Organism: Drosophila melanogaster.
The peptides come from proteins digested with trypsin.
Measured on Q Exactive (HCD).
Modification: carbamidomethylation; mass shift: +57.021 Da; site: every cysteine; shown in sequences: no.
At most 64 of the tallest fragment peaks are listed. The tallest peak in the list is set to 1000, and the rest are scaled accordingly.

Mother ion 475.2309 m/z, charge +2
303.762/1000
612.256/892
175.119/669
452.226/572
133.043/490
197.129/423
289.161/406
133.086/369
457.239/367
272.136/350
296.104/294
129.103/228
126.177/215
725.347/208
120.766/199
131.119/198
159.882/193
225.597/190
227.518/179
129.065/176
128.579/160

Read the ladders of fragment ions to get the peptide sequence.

For precursor m/z 475.2309 and charge 2+: neutral mass 948.447 Da.

y series, reading in from the C-terminus, initial value water plus a proton (19.018):
y1 175.119: +156.101 = R
y2 289.161: +114.042 = N
y3 452.226: +163.065 = Y
y4 612.256: +160.030 = C(+57.02)
y5 725.347: +113.091 = L/I
How far from the last y ion to MH+? 224.11 = a gap that may be H + S (this step gives no order)

These singly charged ions give only part of the sequence: [224.11 Da]LCYNR. Each L may be isoleucine.

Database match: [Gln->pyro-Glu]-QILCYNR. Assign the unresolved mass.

[Gln->pyro-Glu]-QI accounts for the 224.11 gap (calc. 224.116).
The peptide's calculated mass is 948.449 Da.

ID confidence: firm
Peak identities:
* 612.26 = y4
* 175.12 = y1
* 452.23 = y3
* 133.04 = C(cam) immonium
* 197.13 = a2
* 289.16 = y2
* 272.14 = y2-NH3
* 725.35 = y5